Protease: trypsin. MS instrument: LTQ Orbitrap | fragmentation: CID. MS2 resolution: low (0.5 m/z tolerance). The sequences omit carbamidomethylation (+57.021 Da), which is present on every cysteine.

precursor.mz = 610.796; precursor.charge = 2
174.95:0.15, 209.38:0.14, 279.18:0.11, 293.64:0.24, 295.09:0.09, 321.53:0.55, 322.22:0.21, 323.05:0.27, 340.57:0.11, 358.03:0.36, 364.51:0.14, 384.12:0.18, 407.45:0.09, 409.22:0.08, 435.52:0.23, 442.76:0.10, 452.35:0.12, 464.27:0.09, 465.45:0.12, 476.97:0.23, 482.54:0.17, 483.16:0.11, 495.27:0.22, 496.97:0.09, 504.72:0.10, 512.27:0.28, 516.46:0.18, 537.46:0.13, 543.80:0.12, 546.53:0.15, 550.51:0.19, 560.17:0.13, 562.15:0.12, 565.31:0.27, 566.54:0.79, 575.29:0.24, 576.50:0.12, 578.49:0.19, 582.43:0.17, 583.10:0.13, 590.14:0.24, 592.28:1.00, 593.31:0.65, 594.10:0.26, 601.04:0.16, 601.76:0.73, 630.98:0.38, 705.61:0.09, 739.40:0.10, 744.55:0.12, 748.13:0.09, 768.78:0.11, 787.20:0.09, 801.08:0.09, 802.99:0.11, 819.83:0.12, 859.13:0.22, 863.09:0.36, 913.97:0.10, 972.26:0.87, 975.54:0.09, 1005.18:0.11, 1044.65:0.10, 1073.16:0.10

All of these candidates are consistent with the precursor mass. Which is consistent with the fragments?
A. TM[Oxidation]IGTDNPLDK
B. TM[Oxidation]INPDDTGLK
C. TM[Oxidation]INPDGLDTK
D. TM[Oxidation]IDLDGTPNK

The answer is TM[Oxidation]IDLDGTPNK, option D. A count of matched b and y ions gives 4 for A, 4 for B, 3 for C and 11 for D.

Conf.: confident, 99%
Fragment ions:
ion	m/z
y3	358.03
b4	476.97
y10++	560.17
b5	590.14
p-H2O++	601.76
y6	630.98
y8	859.13
b8	863.09
y9	972.26